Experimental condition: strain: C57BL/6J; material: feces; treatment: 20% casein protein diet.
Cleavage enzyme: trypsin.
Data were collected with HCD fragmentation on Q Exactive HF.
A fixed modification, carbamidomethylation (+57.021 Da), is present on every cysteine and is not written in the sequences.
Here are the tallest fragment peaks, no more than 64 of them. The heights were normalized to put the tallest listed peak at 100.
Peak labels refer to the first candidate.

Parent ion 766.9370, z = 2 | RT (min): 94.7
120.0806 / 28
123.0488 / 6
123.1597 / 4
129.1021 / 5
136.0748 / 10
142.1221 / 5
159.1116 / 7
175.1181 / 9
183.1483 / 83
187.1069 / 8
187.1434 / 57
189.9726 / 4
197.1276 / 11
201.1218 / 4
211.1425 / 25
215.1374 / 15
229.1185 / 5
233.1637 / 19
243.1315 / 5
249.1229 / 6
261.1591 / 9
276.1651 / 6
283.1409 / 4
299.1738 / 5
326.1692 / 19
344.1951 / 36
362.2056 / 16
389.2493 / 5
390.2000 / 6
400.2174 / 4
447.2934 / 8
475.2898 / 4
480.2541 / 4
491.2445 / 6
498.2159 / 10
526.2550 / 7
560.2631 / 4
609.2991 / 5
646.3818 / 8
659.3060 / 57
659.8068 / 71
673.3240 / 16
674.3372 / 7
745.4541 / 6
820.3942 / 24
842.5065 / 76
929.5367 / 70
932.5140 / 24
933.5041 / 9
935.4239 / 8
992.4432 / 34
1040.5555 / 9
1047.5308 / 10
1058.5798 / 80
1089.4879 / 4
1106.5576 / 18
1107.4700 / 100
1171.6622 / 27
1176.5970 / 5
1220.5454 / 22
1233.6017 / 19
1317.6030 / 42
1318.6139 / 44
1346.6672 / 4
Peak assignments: 175.1181 is y1; 276.1651 is y2; 389.2493 is y3; 646.3818 is y6; 745.4541 is y7; 842.5065 is y8; 929.5367 is y9; 1058.5798 is y10; 1171.6622 is y11; 215.1374 is b2; 362.2056 is b3; 475.2898 is b4; 197.1276 is b2-H2O; 344.1951 is b3-H2O; 187.1434 is a2; 447.2934 is a4; 390.2000 is int. FIE; 491.2445 is int. TFIE; 120.0806 is imm F
Call: ITFIESPVSAVITR - 0.99
Molecular formula: C70H117N17O21 | Backbone bonds with an ion: 10 of 13 | Protein: CUB and zona pellucida-like domain-containing protein 1 (Cuzd1, P70412) | Neutral mass: 1531.859 Da
Apparently also in the isolation window: TIPIDGDFFSYTR [z=2] - 673.3240 is y5; 820.3942 is y6; 935.4239 is y7; 992.4432 is y8; 1107.4700 is y9; 1220.5454 is y10; 1317.6030 is y11